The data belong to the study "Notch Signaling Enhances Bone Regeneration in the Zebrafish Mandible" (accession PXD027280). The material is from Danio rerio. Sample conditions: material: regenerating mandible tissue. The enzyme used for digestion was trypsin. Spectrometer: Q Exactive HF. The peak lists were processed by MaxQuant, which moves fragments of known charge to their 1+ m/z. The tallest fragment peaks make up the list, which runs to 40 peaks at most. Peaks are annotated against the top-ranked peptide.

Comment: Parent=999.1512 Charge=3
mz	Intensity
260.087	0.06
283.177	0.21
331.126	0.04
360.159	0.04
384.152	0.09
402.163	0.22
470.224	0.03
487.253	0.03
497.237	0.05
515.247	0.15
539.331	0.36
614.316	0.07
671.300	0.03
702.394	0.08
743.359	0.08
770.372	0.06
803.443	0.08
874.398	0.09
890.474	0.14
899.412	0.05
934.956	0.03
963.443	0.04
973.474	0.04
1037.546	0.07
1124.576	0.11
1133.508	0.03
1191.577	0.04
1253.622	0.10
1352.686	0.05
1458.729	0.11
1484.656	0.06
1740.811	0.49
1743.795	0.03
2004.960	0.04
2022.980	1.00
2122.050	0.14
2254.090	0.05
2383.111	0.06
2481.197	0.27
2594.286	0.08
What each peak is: 539.331 y5 | 702.394 y6 +Y | 803.443 y7 +T | 890.474 y8 +S | 1037.546 y9 +F | 1124.576 y10 +S | 1253.622 y11 +E | 1740.811 y15 | 934.956 y16²⁺ +K | 2022.980 y18 +PG | 2122.050 y19 +V | 1191.577 y21²⁺ +EM | 2481.197 y22 +V | 2594.286 y23 +I | 260.087 b3 +SGD | 331.126 b4 +A | 402.163 b5 +A | 515.247 b6 +I | 614.316 b7 +V | 743.359 b8 +E | 874.398 b9 +M | 973.474 b10 +V | 1352.686 b14 | 2004.960 y18-H2O | 384.152 b5-H2O | 497.237 b6-H2O | 487.253 a6 | 283.177 int PGK | 360.159 int VEM | 671.300 int PGKPMC(cam)
Possible sequences:
1. SGDAAIVEMVPGKPMC(cam)VESFSTYPPLGR (99%)
Molecular formula: C131H207N33O41S3
Error: +0.9 ppm
Share of listed intensity explained: 89%
Backbone bonds with an ion: 18 of 27
Protein match: Elongation factor 1-alpha (eef1a, Q92005)
Taxon: Danio rerio
Precursor neutral mass: 2994.432 Da